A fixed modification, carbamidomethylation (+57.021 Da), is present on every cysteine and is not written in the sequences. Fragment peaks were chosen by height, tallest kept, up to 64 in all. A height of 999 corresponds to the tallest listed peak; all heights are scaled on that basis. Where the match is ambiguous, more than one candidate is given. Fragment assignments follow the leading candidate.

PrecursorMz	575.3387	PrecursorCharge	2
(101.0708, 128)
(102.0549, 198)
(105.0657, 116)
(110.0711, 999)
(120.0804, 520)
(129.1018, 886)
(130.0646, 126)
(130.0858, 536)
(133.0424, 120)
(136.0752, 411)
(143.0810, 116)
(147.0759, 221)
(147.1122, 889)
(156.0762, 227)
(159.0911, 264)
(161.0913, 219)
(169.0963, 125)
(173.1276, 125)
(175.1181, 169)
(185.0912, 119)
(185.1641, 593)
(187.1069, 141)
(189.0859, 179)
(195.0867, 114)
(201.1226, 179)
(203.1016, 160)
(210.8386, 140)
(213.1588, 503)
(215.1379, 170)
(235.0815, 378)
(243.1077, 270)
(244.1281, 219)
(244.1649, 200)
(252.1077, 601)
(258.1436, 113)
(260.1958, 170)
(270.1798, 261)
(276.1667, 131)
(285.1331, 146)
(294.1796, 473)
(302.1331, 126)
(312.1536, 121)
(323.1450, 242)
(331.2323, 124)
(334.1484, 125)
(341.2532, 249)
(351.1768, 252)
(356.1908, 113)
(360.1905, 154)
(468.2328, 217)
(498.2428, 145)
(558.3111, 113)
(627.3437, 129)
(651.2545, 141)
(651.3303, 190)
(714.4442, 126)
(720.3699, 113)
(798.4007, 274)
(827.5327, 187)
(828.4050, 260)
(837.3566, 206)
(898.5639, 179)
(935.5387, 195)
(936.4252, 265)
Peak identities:
147.1122,y1
260.1958,y2
331.2323,y3
714.4442,y8
827.5327,y9
898.5639,y10
252.1077,b2
323.1450,b3
720.3699,b8
129.1018,y1-H2O
130.0858,y1-NH3
235.0815,b2-NH3
110.0711,immonium H
First choice: NHAIAGVGVALK, 99%
Molecular formula: C51H88N16O14
Theoretical neutral mass: 1148.6666 Da
Error: -3.3 ppm
Share of listed intensity explained: 34%
Bonds covered: 7 of 11
Protein match: Serine hydroxymethyltransferase (LOC116295461, A0A6P8HUZ8)
Location: 319-330

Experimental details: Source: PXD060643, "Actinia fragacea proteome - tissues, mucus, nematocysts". This one is from Actinia fragacea. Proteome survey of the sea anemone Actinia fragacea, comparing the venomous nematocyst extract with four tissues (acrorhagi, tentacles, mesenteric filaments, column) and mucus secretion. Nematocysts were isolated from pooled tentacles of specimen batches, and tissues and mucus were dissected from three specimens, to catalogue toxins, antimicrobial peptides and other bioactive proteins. Sample conditions: extract: SDT buffer protein extract, trypsin digest. The protease used was trypsin. Acquisition: HCD on Q Exactive HF.